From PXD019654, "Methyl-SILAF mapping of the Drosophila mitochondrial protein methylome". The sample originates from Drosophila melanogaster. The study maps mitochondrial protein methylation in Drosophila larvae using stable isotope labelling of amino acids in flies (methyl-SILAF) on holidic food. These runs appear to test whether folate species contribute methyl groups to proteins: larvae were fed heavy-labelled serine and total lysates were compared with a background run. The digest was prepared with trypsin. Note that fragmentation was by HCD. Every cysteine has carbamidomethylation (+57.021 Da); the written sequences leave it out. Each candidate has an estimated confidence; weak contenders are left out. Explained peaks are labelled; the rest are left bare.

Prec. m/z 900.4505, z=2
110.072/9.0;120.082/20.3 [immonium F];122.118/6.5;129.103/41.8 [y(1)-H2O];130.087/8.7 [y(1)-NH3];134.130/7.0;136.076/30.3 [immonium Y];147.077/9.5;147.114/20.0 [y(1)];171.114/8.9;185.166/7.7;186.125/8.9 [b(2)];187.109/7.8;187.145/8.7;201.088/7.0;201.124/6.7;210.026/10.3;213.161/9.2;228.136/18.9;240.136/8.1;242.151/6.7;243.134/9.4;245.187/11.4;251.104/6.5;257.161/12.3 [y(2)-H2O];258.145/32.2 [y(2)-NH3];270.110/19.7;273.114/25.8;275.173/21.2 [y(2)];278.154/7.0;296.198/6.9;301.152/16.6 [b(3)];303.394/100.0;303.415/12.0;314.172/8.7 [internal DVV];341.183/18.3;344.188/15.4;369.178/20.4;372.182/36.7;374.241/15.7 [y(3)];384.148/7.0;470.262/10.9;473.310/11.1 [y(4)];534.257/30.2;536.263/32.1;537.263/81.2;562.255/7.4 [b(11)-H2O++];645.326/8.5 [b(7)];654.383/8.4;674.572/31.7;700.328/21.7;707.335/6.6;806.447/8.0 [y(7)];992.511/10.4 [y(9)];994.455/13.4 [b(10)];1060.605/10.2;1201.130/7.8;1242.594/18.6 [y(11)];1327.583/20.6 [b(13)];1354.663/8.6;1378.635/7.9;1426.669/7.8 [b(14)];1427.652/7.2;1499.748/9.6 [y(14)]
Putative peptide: KGN(+0.98)GTVSYADFADVVQK
ID confidence: high
Also possible: none close
Formula: C79H122N20O28
Precursor mass error: +7.1 ppm
Explained intensity: 34%
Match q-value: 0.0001
Neutral mass: 1798.886 Da